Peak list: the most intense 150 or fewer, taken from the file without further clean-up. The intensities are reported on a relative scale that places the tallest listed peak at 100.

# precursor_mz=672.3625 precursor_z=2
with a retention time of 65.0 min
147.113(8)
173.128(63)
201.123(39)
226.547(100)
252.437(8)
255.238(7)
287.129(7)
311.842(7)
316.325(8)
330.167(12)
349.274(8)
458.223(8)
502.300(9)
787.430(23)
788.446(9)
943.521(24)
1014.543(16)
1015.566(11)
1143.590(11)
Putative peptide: SLEAGVDAVANAVK (prob. 99%)
Modified residues: none
Molecular formula: C57H98N16O21
Precursor error: +0.9 ppm
Matched intensity: 52%
Protein: Chaperonin GroEL (groEL, A0A1M7RV09)
Position in protein: 14-27
Taxon: Fervidobacterium gondwanense
Measured neutral mass: 1342.710 Da
Order not fixed by the main ion series: S1-L2, D7-V9, A10-V13
Labelled peaks: a2 = 173.13 | b2 = 201.12 | y10 = 943.52 | y8 = 787.43 | b3 = 330.17 | y12 = 1143.59 | y5 = 502.30 | b5 = 458.22 | y1 = 147.11

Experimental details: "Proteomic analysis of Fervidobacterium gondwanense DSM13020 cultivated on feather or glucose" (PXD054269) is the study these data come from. organism=Fervidobacterium gondwanense DSM 13020. Proteins extracted by bead-beating, short SDS-PAGE migration, single band excised, cysteine alkylation, trypsin digestion; peptides analysed on Orbitrap Exploris 480 in data-dependent mode; spectral counting quantification. Sample conditions: strain: DSM 13020; genome: CP126501. Enzyme: trypsin. The mass spectrometer was Orbitrap Exploris 480.